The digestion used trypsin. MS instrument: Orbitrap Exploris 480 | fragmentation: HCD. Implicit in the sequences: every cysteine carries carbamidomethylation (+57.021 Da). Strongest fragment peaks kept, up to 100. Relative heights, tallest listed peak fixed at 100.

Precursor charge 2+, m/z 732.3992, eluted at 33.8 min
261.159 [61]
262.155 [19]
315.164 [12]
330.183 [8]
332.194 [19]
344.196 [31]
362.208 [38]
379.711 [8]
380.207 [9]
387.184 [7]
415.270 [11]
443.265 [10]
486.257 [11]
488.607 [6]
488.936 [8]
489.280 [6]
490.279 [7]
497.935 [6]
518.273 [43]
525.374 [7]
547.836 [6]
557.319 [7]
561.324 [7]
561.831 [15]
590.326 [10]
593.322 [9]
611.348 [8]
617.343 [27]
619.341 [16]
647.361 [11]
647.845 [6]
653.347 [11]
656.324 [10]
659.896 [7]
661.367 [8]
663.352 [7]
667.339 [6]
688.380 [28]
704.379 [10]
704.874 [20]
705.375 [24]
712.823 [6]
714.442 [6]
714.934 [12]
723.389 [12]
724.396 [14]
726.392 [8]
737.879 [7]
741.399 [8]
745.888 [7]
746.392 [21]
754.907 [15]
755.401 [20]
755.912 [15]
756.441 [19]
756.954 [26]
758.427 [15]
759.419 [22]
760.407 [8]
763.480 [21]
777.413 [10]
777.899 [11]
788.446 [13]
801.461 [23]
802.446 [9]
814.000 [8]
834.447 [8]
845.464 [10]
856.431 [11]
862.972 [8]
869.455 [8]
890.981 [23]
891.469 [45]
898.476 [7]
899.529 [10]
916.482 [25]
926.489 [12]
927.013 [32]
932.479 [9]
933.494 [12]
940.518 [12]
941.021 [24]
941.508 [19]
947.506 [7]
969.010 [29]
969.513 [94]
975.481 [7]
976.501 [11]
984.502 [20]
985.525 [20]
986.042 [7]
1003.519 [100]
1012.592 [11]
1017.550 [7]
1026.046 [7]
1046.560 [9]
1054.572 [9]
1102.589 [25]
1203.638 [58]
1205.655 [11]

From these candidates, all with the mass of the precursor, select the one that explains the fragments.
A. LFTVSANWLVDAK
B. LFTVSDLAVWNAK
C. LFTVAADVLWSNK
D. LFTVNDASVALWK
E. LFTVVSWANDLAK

B, i.e. LFTVSDLAVWNAK. Matching b and y ions: 8 for A, 11 for B, 7 for C, 5 for D and 5 for E.

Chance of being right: 0.99
Identified fragments:
261.159	b2
315.164	y3-NH3
332.194	y3
344.196	b3-H2O
362.208	b3
443.265	b4-H2O
518.273	y4
593.322	y11-H2O^2
617.343	y5
667.339	y12-NH3^2
688.380	y6
723.389	precursor-H2O^2
801.461	y7
898.476	y8-H2O
916.482	y8
1003.519	y9
1102.589	y10
1203.638	y11